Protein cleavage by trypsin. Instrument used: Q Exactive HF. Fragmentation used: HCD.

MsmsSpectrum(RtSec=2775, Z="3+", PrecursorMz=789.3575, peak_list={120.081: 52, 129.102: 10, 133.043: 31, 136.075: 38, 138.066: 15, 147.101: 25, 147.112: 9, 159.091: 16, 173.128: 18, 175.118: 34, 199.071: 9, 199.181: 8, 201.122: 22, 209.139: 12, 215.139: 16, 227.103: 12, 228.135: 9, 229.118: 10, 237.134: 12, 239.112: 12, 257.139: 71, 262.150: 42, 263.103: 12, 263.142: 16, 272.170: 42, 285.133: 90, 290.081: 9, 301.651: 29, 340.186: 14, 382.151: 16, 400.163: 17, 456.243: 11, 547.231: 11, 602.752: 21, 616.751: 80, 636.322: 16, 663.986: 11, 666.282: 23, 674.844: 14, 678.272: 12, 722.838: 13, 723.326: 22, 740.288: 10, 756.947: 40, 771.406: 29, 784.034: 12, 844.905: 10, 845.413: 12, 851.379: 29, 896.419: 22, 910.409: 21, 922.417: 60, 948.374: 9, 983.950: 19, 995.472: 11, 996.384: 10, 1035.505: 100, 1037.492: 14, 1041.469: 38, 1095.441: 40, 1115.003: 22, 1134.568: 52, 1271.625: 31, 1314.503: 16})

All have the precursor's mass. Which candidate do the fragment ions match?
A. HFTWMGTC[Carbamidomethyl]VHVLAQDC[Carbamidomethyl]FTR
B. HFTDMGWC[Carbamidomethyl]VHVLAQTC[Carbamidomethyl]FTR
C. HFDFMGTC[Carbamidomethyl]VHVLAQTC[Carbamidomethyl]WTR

Selected: C, HFDFMGTC[Carbamidomethyl]VHVLAQTC[Carbamidomethyl]WTR.

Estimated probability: 0.99
Ion assignments: immonium F at 120.081, immonium C(cam) at 133.043, immonium W at 159.091, y1+ at 175.118, int. VH-CO at 209.139, int. VH at 237.134, a2+ at 257.139, int. FD at 263.103, b2+ at 285.133, b3-H2O+ at 382.151, b3+ at 400.163, b4+ at 547.231, b10++ at 616.751, y10++ at 636.322, b11++ at 666.282, b5+ at 678.272, b12++ at 722.838, y5+ at 723.326, y14++ at 844.905, y14++ M+1 at 845.413, y6+ at 851.379, y15++ at 910.409, y7+ at 922.417, y16++ at 983.950, b8+ at 996.384, y8+ at 1035.505, y17++ at 1041.469, b9+ at 1095.441, y18++ at 1115.003, y9+ at 1134.568, y10+ at 1271.625